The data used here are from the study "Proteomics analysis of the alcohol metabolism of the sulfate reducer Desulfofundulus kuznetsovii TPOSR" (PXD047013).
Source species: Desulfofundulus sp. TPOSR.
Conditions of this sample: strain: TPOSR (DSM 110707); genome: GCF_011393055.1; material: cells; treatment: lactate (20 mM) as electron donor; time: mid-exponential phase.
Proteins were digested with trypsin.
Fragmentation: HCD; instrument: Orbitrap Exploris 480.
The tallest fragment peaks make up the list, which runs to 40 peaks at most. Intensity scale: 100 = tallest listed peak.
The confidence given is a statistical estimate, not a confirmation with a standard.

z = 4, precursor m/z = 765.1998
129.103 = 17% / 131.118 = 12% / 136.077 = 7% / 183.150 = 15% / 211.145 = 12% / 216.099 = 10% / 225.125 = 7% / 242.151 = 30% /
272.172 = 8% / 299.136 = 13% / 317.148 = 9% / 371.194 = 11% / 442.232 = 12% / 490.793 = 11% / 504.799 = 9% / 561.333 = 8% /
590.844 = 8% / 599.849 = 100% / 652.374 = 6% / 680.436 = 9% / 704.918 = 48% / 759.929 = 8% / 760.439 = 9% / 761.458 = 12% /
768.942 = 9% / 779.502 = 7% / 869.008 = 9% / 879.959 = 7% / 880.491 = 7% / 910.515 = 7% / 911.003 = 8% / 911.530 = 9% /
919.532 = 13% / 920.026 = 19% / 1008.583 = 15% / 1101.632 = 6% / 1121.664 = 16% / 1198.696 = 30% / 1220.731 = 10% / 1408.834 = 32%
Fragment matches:
1101.63,y9+
1198.70,y10+
599.85,y10++
1408.83,y12+
704.92,y12++
761.46,y13++
869.01,y15++
919.53,y16++
242.15,b2+
371.19,b3+
442.23,b4+
652.37,b6+
1008.58,b9+
504.80,b9++
1121.66,b10+
561.33,b10++
1220.73,b11+
768.94,b14++
129.10,y1-H2O+
590.84,y10-H2O++
910.52,y16-H2O++
225.13,b2-NH3+
759.93,b14-H2O++
183.15,internal PI-CO
211.15,internal PI
216.10,internal TN
299.14,internal TNT-H2O
317.15,internal TNT
680.44,internal PIKEVL
920.03,y16++ M+1
Leading candidate: LQEAPIKEVLVTNTIPIPPEKMIDKIK
Confidence in the match: highly likely, 90%
Modifications: none | Elemental formula: C140H241N33O40S | Theoretical neutral mass: 3056.7559 Da